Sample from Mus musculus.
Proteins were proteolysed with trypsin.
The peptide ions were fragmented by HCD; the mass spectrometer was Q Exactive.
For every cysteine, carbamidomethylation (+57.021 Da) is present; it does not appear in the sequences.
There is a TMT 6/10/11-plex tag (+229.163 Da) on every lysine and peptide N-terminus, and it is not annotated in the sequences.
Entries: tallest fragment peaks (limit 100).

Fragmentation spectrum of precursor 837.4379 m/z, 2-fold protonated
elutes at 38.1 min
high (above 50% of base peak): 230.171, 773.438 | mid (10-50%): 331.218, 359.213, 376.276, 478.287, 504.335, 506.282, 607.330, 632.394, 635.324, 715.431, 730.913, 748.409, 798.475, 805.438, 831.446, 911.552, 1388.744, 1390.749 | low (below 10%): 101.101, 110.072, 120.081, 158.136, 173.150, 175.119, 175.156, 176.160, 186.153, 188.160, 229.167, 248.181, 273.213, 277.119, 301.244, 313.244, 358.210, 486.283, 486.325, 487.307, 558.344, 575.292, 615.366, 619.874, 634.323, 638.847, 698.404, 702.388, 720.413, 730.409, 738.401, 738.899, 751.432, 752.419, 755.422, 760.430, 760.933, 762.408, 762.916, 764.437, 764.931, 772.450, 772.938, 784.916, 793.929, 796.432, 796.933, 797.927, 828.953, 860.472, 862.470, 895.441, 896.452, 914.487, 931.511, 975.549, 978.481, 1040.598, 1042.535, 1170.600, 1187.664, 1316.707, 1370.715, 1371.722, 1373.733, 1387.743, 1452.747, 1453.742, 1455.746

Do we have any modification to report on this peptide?
Yes, specifically oxidation on M5 and oxidation on M6.

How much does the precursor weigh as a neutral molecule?
It is 1672.861 Da, since (m/z − 1.00728) × 2 gives that value.

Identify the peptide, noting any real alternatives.
#1 EFELM(+15.99)M(+15.99)QQK [near certain, 99%]

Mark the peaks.
230.17 intact tag
635.32 b(3)
359.21 b(1)
376.28 y(1)
748.41 b(4)
331.22 a(1)
715.43 y(4)-CH4SO
506.28 b(2)
607.33 a(3)
831.45 b(5)-CH4SO
805.44 parent-CH4SO++
478.29 a(2)
504.34 y(2)
632.39 y(3)
720.41 a(4)
615.37 y(3)-NH3
487.31 y(2)-NH3
862.47 y(5)-CH4SO
975.55 y(6)-CH4SO
120.08 imm. F
895.44 b(5)
978.48 b(6)-CH4SO
762.41 y(4)-NH3
486.33 y(2)-H2O

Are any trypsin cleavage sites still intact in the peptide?
None.